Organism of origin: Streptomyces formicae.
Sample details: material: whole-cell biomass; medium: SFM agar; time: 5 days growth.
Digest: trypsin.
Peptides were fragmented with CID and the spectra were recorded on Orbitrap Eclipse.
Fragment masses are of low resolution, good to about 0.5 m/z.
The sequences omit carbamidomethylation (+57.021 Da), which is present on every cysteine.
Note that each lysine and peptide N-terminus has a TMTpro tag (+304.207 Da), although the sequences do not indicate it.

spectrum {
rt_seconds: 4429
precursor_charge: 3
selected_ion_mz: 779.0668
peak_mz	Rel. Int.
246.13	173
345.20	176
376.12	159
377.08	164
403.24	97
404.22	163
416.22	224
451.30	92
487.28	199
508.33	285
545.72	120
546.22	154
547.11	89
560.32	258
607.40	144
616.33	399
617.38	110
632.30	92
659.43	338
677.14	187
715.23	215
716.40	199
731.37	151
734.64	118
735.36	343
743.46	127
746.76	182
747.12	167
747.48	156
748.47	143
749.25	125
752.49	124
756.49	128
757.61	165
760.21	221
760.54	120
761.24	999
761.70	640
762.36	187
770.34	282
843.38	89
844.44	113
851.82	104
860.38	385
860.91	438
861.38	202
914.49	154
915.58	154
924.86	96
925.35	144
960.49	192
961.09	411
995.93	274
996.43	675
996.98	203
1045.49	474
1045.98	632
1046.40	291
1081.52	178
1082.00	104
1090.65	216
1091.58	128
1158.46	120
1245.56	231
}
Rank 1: ALAVGCDVSDEAQVEAAVAR, 99%
Mods: only the fixed ones; Elemental formula: C91[13C]7H164N26[15N]2O35S; Theoretical neutral mass: 2334.1810 Da; Intensity explained: 39%; Cleavages seen: 14 of 19; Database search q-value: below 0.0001; Species: Streptomyces formicae; Measured neutral mass: 2334.179 Da; Stretches of unproven order: L2-A3, G5-V8, D10-E11
Fragment annotation:
* 246.13 = y2
* 345.20 = y3
* 376.12 = b1
* 416.22 = y4
* 487.28 = y5
* 560.32 = b3
* 616.33 = y6
* 617.38 = y6 isotope
* 659.43 = b4
* 715.23 = y7
* 746.76 = b12++
* 843.38 = y8
* 860.91 = b14++
* 914.49 = y9
* 924.86 = b15++
* 960.49 = b16++
* 996.43 = b17++
* 1045.98 = b18++
* 1081.52 = b19++
* 1090.65 = b8
* 1091.58 = b8 isotope
* 1158.46 = y11
* 1245.56 = y12